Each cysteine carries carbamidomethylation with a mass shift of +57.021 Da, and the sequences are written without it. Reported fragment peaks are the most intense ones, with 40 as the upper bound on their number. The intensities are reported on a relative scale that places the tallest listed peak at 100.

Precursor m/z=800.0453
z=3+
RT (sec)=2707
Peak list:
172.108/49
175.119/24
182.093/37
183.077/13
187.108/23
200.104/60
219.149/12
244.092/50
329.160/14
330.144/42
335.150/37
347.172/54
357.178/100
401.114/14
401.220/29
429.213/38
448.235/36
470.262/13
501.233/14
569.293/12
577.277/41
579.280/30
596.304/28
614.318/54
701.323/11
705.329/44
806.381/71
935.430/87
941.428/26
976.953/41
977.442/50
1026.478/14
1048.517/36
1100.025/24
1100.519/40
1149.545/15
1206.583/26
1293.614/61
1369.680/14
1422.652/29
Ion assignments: 175.119: y1 +R | 335.150: y2 +C | 448.235: y3 +I | 577.277: y4 +E | 705.329: y5 +Q | 806.381: y6 +T | 935.430: y7 +E | 1048.517: y8 +L | 1149.545: y9 +T | 1206.583: y10 +G | 1293.614: y11 +S | 1422.652: y12 +E | 941.428: y16++ | 976.953: y17++ +A | 1026.478: y18++ +V | 1100.025: y19++ +F | 200.104: b2 +QA | 347.172: b3 +F | 182.093: b2-H2O | 183.077: b2-NH3 | 329.160: b3-H2O | 330.144: b3-NH3 | 429.213: b4-NH3 | 701.323: b7-H2O | 172.108: a2 | 1100.519: y19++ isotope
Match: QAFVASDEKESGTLETQEICR
Conf.: 0.99
Not ruled out: nothing close
Mods: only the fixed ones
Precursor error: +0.9 ppm
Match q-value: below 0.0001
Protein: Monosaccharide ABC transporter substrate-binding protein, CUT2 family (Pden_1684, A1B2N7)
Position in protein: 122-142
Precursor neutral mass: 2397.114 Da

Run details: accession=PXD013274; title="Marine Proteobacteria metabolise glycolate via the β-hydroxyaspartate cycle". Taxonomy: Paracoccus denitrificans PD1222. Conditions of this sample: strain: PD1222; material: cells; time: mid-exponential phase; extract: SDS lysate, tryptic peptides (SP3). Enzyme used for proteolysis: trypsin. The experiment used Q Exactive as its mass spectrometer.